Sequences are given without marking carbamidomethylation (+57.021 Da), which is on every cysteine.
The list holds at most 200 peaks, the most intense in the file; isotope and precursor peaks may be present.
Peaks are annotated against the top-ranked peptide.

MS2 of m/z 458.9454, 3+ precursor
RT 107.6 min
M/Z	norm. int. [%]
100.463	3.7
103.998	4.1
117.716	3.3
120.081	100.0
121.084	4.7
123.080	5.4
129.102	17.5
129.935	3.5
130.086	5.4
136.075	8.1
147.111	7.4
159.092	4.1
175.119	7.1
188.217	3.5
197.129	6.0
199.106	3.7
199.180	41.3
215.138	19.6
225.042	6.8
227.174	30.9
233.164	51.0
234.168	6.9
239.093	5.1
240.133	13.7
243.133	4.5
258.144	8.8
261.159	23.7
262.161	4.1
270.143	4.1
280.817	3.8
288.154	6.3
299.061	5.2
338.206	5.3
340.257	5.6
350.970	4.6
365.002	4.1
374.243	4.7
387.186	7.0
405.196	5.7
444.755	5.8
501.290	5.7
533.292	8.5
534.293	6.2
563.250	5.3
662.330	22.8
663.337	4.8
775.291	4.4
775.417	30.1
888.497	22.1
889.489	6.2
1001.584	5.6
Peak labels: 147.11 -> y1+, 405.20 -> y3+, 533.29 -> y4+, 662.33 -> y5+, 775.42 -> y6+, 888.50 -> y7+, 444.76 -> y7++, 1001.58 -> y8+, 501.29 -> y8++, 261.16 -> b2+, 374.24 -> b3+, 129.10 -> y1-H2O+, 130.09 -> y1-NH3+, 258.14 -> y2-H2O+, 387.19 -> y3-H2O+, 233.16 -> a2+, 199.18 -> int. LL-CO, 215.14 -> int. LE-CO, 227.17 -> int. LL, 243.13 -> int. LE, 340.26 -> int. LLL, 120.08 -> immonium F, 121.08 -> immonium F 13C, 234.17 -> a2+ 13C, 262.16 -> b2+ 13C, 534.29 -> y4+ 13C, 663.34 -> y5+ 13C
Peptide call: LFLLLLEKEEK
ID confidence: secure, 99%
Other possibilities: -
PTMs: none | Monoisotopic mass: 1373.8170 Da | Mass error: -1.9 ppm | Backbone bonds with an ion: 8 of 10 | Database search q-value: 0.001 | Residues whose order the peaks leave open: L1-F2

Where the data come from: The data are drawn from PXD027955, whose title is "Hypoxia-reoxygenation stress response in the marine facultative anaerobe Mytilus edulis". The sample comes from Mytilus edulis. The sample: material: digestive gland mitochondria; extract: phosphoprotein enrichment; treatment: hypoxia-reoxygenation (10 min anoxia, 15 min reoxygenation). Proteolysis was carried out with trypsin. The mass spectrometer used for acquisition was Q Exactive.